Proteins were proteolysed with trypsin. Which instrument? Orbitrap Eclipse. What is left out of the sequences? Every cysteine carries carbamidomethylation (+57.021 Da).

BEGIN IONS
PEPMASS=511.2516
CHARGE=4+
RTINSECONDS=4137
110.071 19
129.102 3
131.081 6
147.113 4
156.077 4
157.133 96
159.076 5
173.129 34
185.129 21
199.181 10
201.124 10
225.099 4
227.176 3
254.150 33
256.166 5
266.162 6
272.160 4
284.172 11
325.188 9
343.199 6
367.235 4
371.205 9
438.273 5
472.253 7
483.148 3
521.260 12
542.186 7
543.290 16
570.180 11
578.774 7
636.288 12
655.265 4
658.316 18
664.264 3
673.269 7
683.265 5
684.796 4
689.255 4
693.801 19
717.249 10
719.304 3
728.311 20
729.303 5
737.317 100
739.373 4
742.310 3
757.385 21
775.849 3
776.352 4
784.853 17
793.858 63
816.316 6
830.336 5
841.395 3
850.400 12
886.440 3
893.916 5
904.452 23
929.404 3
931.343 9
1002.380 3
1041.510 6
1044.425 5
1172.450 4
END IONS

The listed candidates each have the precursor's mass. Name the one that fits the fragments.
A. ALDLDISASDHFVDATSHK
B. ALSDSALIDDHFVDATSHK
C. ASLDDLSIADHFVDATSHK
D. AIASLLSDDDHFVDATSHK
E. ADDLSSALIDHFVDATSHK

Final answer: D, AIASLLSDDDHFVDATSHK. Matched b and y ions by option: 13 for A, 15 for B, 14 for C, 20 for D and 12 for E.

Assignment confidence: firm
Interpreted peaks:
y13++ 737.317
a2 157.133
y14++ 793.858
int SL-CO 173.129
int IAS-H2O 254.150
y8 904.452
y7 757.385
b2 185.129
y13-H2O++ 728.311
immonium H 110.071
y12++ 693.801
y6 658.316
y14-H2O++ 784.853
y5 543.290
y15++ 850.400
y11++ 636.288
y9++ 521.260
y2 284.172
int LL-CO 199.181
int SL 201.124
b4-H2O 325.188
y3 371.205
y10++ 578.774
y4 472.253
y2-H2O 266.162
int AS-CO 131.081
b4 343.199
y9 1041.510
b3 256.166
int AS 159.076
y16++ 893.916
b5-H2O 438.273
int SH 225.099
int IAS 272.160
y1 147.113
y7-H2O 739.373
y12-H2O++ 684.796
y1-H2O 129.102
y15-H2O++ 841.395
int DDDH 483.148
int LL 227.176